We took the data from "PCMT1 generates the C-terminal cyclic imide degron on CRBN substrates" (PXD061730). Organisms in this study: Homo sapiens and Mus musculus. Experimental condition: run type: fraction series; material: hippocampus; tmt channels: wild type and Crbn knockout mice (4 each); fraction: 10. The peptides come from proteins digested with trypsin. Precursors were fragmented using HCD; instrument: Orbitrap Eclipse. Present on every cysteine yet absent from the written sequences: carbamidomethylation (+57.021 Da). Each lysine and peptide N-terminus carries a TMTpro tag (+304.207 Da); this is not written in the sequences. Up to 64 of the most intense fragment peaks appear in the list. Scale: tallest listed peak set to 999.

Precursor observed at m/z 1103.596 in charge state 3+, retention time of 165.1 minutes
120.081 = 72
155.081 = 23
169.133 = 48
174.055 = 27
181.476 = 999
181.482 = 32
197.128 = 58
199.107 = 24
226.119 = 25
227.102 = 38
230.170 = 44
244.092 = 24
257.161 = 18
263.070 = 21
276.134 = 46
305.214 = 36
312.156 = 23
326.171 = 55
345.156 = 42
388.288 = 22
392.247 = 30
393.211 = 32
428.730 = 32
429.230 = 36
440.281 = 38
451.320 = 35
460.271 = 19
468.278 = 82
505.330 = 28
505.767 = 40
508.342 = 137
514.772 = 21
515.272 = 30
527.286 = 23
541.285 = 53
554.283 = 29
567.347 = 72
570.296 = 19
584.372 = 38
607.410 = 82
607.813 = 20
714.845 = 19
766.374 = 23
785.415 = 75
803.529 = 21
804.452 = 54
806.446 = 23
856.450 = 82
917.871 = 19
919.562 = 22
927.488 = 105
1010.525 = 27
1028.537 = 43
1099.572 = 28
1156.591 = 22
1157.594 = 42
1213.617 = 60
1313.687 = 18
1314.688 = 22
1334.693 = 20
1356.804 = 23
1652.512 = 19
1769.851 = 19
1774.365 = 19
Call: YVW[Dioxidation]AATAGGVFQSITPVEIDM[Oxidation]IVGK, 0.85; YVW[Dioxidation]AATAGGVFQSITP[Oxidation]VEIDMIVGK, 0.05
These differ only in where the modification sits.
PTMs: dioxidation on W3 and oxidation on M21
Monoisotopic mass: 3307.7659 Da
Protein: Profilin-2 (Pfn2, Q9JJV2)
Neutral mass: 3307.766 Da
What each peak is, taking the likeliest candidate: imm F = 120.081 | whole tag = 305.214 | int PVE = 326.171 | a1 = 440.281 | y1 = 451.320 | b1 = 468.278 | y2 = 508.342 | int PVEID = 554.283 | b2 = 567.347 | y3 = 607.410 | b3 = 785.415 | y5-64 = 803.529 | b4 = 856.450 | b5 = 927.488 | b6-18 = 1010.525 | b6 = 1028.537 | b7 = 1099.572 | b8 = 1156.591 | b9 = 1213.617 | y10-64 = 1356.804